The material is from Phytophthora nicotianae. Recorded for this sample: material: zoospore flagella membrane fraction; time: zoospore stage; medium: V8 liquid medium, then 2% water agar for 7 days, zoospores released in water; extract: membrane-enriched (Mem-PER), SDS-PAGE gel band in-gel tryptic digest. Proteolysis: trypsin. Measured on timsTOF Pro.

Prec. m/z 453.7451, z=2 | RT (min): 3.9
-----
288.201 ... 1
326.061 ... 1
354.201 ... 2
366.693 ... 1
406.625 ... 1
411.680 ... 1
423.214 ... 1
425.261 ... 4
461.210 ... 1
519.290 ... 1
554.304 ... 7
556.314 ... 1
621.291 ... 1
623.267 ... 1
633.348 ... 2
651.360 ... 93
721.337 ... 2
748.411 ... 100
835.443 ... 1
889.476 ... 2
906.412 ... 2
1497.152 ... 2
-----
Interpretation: ASPPEHLR - 99%
Formula: C39H63N13O12
Matched intensity: 91%
Specificity: one end was not made by the enzyme
Order not fixed by the main ion series: none
Labelled peaks: 288.201 [y2]; 366.693 [b7²⁺]; 425.261 [y3]; 554.304 [y4]; 633.348 [y5-H2O]; 651.360 [y5]; 748.411 [y6]; 835.443 [y7]